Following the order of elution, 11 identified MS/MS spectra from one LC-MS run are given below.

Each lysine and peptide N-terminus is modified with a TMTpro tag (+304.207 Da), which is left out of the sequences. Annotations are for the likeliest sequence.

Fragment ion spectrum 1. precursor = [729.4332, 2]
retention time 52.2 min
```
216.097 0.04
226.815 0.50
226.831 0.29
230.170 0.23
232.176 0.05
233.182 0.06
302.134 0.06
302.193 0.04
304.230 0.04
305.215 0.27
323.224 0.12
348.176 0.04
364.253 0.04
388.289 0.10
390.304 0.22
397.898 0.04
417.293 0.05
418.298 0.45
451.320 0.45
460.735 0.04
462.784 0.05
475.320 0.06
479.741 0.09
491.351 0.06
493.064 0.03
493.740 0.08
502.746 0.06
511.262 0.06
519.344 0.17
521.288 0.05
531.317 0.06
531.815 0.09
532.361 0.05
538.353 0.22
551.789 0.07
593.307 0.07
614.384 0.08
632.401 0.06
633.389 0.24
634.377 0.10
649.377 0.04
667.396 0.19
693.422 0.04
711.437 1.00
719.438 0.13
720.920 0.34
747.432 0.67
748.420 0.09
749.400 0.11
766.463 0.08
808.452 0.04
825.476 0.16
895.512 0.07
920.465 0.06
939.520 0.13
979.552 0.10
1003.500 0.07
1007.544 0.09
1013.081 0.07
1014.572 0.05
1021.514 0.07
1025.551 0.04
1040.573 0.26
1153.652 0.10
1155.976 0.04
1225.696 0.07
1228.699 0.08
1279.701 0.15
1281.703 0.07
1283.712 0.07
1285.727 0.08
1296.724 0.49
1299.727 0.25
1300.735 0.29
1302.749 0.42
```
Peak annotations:
451.320 y1 +K
614.384 y2 +Y
711.437 y3 +P
825.476 y4 +N
939.520 y5 +N
1040.573 y6 +T
418.298 b1 +L
519.344 b2 +T
633.389 b3 +N
747.432 b4 +N
1007.544 b6 +PY
693.422 y3-H2O
808.452 y4-NH3
390.304 a1
491.351 a2
719.438 a4
979.552 a6
720.920 precursor-NH3++
216.097 internal TN
305.215 tag ion
Proposed sequence: LTNNPYK
Est. probability: 0.99
Modifications: only the fixed ones; Mass error: -1.1 ppm; Intensity explained: 45%; Cleavages seen: 6 of 6; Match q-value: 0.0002
Probable co-eluting peptide: SELDNGTVTAEVESK/3 at m/z 729.73, with b2 521.288, y2 538.353, b3 634.377, y3 667.396, b4 749.400, y4 766.463, b6 920.465, b7 1021.514

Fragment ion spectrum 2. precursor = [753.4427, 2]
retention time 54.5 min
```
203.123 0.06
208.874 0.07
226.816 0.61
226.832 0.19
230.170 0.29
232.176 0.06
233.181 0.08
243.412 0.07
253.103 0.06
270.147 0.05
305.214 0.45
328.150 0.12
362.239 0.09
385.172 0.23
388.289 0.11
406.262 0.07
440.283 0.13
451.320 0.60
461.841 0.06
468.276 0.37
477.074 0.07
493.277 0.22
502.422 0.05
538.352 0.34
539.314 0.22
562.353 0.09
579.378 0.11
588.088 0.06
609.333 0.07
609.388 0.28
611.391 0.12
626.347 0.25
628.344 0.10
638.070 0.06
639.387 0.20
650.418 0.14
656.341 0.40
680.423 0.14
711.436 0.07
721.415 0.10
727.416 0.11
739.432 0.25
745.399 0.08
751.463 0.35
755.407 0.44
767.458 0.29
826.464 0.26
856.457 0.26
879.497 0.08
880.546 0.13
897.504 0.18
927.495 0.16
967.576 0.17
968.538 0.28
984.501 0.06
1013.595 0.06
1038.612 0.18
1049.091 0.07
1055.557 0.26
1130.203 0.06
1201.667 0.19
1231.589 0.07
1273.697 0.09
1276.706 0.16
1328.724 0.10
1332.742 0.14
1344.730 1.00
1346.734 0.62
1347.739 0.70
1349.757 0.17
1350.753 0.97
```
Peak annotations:
451.320 y1 +K
538.352 y2 +S
609.388 y3 +A
680.423 y4 +A
767.458 y5 +S
880.546 y6 +L
967.576 y7 +S
1038.612 y8 +A
468.276 b1 +Y
539.314 b2 +A
626.347 b3 +S
739.432 b4 +L
826.464 b5 +S
897.504 b6 +A
968.538 b7 +A
721.415 b4-H2O
879.497 b6-H2O
440.283 a1
711.436 a4
305.214 tag ion
Proposed sequence: YASLSAASK
Est. probability: 0.99
Modifications: only the fixed ones; Mass error: -2.5 ppm; Intensity explained: 32%; Cleavages seen: 8 of 8; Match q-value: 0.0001
Probable co-eluting peptide: GMYVTAQK/2 at m/z 753.43, with b2 493.277, y2 579.378, y3 650.418, b3 656.341, y4 751.463, b4 755.407, b5 856.457, b6 927.495, y6 1013.595, b7 1055.557

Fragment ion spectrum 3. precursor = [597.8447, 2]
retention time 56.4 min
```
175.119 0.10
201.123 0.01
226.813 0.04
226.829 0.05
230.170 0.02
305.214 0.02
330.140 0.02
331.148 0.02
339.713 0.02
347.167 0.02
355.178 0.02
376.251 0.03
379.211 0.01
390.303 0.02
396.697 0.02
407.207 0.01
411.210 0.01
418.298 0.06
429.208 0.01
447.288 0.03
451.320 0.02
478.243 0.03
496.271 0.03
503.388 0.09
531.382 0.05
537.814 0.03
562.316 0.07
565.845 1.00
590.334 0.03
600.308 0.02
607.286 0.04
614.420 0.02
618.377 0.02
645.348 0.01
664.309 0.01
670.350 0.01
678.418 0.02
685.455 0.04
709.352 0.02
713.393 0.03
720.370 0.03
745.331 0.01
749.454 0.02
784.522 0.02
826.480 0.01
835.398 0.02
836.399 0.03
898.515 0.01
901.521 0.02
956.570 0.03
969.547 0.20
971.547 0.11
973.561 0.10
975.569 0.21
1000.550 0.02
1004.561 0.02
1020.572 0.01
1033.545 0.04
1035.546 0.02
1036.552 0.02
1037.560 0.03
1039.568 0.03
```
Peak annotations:
175.119 y1 +R
347.167 y3 +GD
664.309 y6 +M[+15.9949]AV
418.298 b1 +L
531.382 b2 +I
678.418 b3 +M[+15.9949]
749.454 b4 +A
1020.572 b7 +VGD
330.140 y3-NH3
429.208 y4-NH3
600.308 y6-CH4SO
713.393 y7-CH4SO
614.420 b3-CH4SO
685.455 b4-CH4SO
784.522 b5-CH4SO
956.570 b7-CH4SO
390.303 a1
503.388 a2
565.845 precursor-CH4SO++
305.214 tag ion
Proposed sequence: LIM[+15.9949]AVGDR
Est. probability: 0.90
Modifications: oxidation on M3; Mass error: -1.2 ppm; Intensity explained: 51%; Cleavages seen: 6 of 7; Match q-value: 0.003

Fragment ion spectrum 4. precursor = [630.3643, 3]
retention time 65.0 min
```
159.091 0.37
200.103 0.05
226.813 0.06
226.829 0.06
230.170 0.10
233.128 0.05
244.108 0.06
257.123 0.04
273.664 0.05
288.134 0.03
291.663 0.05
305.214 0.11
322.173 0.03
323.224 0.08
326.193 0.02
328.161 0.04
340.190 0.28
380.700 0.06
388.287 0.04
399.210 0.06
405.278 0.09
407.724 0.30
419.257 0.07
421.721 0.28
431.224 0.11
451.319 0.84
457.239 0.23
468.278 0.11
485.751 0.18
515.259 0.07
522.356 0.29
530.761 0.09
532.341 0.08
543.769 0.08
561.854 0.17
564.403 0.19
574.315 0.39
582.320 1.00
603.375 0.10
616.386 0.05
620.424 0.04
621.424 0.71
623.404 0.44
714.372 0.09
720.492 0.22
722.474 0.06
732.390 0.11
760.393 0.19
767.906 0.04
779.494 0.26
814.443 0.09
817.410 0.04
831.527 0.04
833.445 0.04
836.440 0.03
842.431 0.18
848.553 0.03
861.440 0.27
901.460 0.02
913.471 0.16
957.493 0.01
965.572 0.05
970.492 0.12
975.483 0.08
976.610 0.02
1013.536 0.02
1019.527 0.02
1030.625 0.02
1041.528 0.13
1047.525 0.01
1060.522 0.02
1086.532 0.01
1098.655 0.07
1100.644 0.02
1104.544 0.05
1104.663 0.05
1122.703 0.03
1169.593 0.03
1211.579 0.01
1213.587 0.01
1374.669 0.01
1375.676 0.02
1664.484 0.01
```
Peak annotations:
451.319 y1 +K
564.403 y2 +L
621.424 y3 +G
720.492 y4 +V
848.553 y5 +Q
976.610 y7 +GA
468.278 b1 +Y
582.320 b2 +N
842.431 b4 +PY
913.471 b5 +A
970.492 b6 +G
1041.528 b7 +A
1169.593 b8 +Q
831.527 y5-NH3
1030.625 y8-NH3
814.443 a4
1013.536 a7
200.103 internal AGA
257.123 internal GAQ
328.161 internal AGAQ
305.214 tag ion
Proposed sequence: YNPYAGAQVGLK
Est. probability: 0.99
Modifications: only the fixed ones; Mass error: +0.4 ppm; Intensity explained: 40%; Cleavages seen: 10 of 11; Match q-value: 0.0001

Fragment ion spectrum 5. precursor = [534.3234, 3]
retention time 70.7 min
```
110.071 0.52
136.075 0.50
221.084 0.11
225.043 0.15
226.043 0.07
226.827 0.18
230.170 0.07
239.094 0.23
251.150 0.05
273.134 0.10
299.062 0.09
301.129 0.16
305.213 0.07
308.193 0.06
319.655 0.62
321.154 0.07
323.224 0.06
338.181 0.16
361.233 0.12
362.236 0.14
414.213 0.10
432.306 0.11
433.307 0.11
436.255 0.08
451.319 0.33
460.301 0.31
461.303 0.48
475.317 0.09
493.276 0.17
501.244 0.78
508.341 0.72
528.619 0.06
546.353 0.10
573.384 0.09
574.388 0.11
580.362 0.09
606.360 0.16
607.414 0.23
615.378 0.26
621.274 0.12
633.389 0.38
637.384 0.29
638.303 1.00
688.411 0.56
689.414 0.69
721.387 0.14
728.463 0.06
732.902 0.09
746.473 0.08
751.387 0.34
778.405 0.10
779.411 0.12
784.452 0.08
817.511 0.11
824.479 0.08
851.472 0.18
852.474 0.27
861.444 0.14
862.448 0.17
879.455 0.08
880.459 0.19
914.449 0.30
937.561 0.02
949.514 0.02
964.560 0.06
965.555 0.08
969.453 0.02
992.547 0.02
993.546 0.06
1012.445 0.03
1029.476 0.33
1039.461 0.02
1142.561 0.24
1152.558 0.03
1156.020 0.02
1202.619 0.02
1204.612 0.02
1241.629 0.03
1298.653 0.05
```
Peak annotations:
451.319 y1 +K
580.362 y2 +E
637.384 y3 +G
784.452 y4 +F
475.317 b2 +AV
546.353 b3 +A
633.389 b4 +S
746.473 b5 +I
817.511 b6 +A
433.307 y1-H2O
615.378 b4-H2O
728.463 b5-H2O
305.213 tag ion
Proposed sequence: AVASIAFGEK
Est. probability: 0.90
Modifications: only the fixed ones; Mass error: +0.1 ppm; Intensity explained: 14%; Cleavages seen: 8 of 9; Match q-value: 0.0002
Probable co-eluting peptide: GVIDYLHYYR/3 at m/z 534.96, with y2 338.181, b2 461.303, y3 501.244, b3 574.388, y4 638.303, b4 689.414, y5 751.387, b5 852.474, y6 914.449, y7 1029.476, y8 1142.561, y9 1241.629

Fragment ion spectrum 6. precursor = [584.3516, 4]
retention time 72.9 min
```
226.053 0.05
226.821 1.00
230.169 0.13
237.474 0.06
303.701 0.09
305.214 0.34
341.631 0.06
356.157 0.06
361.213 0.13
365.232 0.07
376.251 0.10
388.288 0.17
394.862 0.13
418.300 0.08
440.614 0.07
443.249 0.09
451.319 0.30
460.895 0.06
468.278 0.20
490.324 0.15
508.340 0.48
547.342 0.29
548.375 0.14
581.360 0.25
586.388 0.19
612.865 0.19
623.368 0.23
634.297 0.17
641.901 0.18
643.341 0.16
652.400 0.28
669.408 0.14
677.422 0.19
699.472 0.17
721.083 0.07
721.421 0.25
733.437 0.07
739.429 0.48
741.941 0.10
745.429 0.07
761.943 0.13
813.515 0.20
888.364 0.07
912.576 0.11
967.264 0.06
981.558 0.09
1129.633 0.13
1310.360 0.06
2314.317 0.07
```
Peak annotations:
451.319 y1 +K
508.340 y2 +G
623.368 y3 +D
641.901 y6++ +LNK
677.422 y7++ +A
741.941 y8++ +E
468.278 b1 +Y
581.360 b2 +I
652.400 b3 +A
739.429 b4 +S
981.558 b6 +IE
721.421 b4-H2O
305.214 tag ion
Proposed sequence: YIASIEALNKDGK
Est. probability: 0.99
Modifications: only the fixed ones; Mass error: -0.1 ppm; Intensity explained: 40%; Cleavages seen: 10 of 12; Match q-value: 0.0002

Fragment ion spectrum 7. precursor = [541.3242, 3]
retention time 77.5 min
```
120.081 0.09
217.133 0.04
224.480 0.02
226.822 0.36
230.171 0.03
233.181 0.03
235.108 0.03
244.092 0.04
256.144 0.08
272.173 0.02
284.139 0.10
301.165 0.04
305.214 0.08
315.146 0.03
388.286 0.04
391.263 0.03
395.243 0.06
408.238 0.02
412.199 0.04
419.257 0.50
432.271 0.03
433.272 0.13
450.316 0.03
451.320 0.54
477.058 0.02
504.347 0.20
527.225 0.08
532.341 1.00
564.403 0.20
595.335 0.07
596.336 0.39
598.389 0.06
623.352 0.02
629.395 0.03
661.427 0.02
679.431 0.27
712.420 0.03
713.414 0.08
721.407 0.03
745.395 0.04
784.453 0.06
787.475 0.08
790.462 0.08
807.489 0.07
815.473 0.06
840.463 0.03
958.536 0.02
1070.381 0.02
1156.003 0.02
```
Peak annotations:
451.320 y1 +K
564.403 y2 +L
679.431 y3 +D
807.489 y4 +Q
419.257 b1 +N
532.341 b2 +L
629.395 b3 +P
815.473 b4 +W
661.427 y3-H2O
790.462 y4-NH3
395.243 y4-H2O++
391.263 a1
504.347 a2
787.475 a4
244.092 internal QD
256.144 internal PW-CO
284.139 internal PW
315.146 internal WQ
412.199 internal PWQ
527.225 internal PWQD
305.214 tag ion
Proposed sequence: NLPWQDLK
Est. probability: 0.99
Modifications: only the fixed ones; Mass error: +1.4 ppm; Intensity explained: 66%; Cleavages seen: 7 of 7; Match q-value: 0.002
Probable co-eluting peptide: GAYPFADFK/3 at m/z 541.97, with b2 433.272, b3 596.336, y2 598.389, y3 713.414, y4 784.453, b5 840.463

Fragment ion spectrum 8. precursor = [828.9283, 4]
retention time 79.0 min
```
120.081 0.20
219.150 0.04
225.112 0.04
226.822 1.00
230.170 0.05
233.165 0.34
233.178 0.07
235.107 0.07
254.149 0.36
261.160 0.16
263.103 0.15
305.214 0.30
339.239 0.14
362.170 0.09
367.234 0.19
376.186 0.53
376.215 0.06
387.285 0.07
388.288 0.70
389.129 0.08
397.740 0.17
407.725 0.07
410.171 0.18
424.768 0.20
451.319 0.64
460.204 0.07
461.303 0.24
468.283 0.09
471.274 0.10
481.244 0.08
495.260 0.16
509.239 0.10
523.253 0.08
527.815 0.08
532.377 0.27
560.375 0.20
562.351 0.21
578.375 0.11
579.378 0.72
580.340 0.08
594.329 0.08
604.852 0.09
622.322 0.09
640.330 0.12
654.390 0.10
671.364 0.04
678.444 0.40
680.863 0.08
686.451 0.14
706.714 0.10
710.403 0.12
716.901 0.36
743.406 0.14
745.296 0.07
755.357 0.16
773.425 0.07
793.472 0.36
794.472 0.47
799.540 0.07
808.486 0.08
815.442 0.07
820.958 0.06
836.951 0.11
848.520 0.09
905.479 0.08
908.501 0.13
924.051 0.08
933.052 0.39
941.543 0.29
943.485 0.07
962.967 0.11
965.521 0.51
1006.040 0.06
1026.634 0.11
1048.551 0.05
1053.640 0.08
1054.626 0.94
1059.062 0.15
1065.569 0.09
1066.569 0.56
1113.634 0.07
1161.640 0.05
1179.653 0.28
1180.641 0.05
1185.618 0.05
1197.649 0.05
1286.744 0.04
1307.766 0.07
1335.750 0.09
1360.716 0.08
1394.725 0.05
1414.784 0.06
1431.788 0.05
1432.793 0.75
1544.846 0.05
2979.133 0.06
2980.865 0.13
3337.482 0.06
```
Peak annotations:
848.520 y5
424.768 y5++
1197.649 y8 +SFD
1360.716 y9 +Y
680.863 y9++
1544.846 y11 +AL
836.951 y12++ +Q
905.479 y13++ +H
1185.618 y19++
580.340 b3 +GFA
743.406 b4 +Y
943.485 b6 +AE
1179.653 y8-H2O
1180.641 y8-NH3
120.081 imm(F)
305.214 tag ion
Proposed sequence: GFAYAEAGTMVTHQALYSFDGSKPR
Est. probability: 0.90
Modifications: only the fixed ones; Mass error: -1.6 ppm; Intensity explained: 11%; Cleavages seen: 9 of 24; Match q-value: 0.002

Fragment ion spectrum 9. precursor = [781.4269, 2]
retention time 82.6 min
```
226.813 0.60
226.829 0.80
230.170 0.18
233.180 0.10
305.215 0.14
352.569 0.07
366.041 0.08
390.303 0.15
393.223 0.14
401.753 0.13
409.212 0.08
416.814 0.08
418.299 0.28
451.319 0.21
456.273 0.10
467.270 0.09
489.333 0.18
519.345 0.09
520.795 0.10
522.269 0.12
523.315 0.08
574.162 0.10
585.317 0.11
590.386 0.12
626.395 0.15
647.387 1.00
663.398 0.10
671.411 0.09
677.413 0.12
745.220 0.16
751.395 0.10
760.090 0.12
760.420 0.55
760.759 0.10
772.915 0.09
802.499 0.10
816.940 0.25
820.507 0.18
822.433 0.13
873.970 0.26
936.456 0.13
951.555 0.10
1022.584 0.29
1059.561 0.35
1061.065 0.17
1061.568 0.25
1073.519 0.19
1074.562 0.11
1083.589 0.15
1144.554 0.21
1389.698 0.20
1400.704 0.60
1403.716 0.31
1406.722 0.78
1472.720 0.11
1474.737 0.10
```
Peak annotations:
393.223 y3 +FAR
522.269 y4 +E
936.456 y7 +WVE
1073.519 y8 +H
1144.554 y9 +A
418.299 b1 +L
489.333 b2 +A
626.395 b3 +H
456.273 b5++ +WV
520.795 b6++ +E
585.317 b7++ +E
1022.584 b6-H2O
390.303 a1
772.915 precursor-NH3++
305.215 tag ion
Proposed sequence: LAHWVEEFAR
Est. probability: 0.99
Modifications: only the fixed ones; Mass error: +1.2 ppm; Intensity explained: 21%; Cleavages seen: 6 of 9; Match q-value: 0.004

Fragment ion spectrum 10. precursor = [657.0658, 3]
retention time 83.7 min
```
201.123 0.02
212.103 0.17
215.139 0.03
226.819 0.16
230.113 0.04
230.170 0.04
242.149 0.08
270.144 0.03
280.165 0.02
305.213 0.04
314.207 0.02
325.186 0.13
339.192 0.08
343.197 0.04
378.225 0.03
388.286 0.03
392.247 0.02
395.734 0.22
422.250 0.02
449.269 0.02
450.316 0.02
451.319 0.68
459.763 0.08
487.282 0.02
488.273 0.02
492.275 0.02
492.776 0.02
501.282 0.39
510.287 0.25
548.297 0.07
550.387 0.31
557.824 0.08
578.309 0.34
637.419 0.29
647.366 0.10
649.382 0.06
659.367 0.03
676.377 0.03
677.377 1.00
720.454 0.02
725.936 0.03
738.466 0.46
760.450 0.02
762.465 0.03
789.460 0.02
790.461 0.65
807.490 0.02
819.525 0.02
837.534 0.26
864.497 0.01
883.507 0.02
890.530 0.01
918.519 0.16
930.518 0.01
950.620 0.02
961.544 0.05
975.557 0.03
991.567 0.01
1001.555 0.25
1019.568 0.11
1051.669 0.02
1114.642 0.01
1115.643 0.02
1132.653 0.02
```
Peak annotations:
451.319 y1 +K
550.387 y2 +V
637.419 y3 +S
738.466 y4 +T
837.534 y5 +V
950.620 y6 +I
1051.669 y7 +T
392.247 b1 +S
449.269 b2 +G
578.309 b3 +E
677.377 b4 +V
790.461 b5 +L
918.519 b6 +Q
1019.568 b7 +T
1132.653 b8 +I
720.454 y4-H2O
819.525 y5-H2O
659.367 b4-H2O
1001.555 b7-H2O
1114.642 b8-H2O
649.382 a4
762.465 a5
890.530 a6
991.567 a7
201.123 internal VT
212.103 internal QT-H2O
215.139 internal TI
230.113 internal QT
242.149 internal LQ
314.207 internal TIV
325.186 internal LQT-H2O
343.197 internal LQT
305.213 tag ion
Proposed sequence: SGEVLQTIVTSVK
Est. probability: 0.99
Modifications: only the fixed ones; Mass error: +0.2 ppm; Intensity explained: 73%; Cleavages seen: 12 of 12; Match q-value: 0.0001

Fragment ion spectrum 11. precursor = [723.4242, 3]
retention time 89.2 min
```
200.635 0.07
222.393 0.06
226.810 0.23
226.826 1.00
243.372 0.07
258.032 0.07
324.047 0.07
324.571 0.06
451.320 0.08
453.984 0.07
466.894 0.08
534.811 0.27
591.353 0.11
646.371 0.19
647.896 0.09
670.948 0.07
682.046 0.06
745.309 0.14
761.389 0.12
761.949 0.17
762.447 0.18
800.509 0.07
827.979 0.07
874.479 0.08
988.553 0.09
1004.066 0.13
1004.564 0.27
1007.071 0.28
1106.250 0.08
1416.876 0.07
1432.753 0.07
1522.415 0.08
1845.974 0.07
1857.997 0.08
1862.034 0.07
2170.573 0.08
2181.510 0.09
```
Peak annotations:
646.371 y5
761.389 y6 +D
874.479 y7 +L
534.811 b4++
591.353 b5++ +L
647.896 b6++ +I
761.949 b8++ +LD
762.447 b8++ iso1
Proposed sequence: KSEDLILDMLNIR
Est. probability: 0.90
Modifications: only the fixed ones; Mass error: -1.1 ppm; Intensity explained: 24%; Cleavages seen: 5 of 12; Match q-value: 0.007

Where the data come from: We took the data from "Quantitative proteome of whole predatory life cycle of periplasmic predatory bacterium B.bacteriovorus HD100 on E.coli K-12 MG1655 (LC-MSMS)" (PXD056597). In terms of species, the sample is from Bdellovibrio bacteriovorus HD100. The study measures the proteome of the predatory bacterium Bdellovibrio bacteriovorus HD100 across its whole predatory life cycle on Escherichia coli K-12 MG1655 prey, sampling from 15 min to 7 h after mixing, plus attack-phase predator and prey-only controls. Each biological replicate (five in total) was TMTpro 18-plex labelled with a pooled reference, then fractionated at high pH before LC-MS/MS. Conditions of this sample: strain: HD100 and K-12 MG1655; material: cell pellet; genotype: wild type; medium: Ca/HEPES buffer. Protease used: trypsin. Which instrument? Orbitrap Fusion Lumos.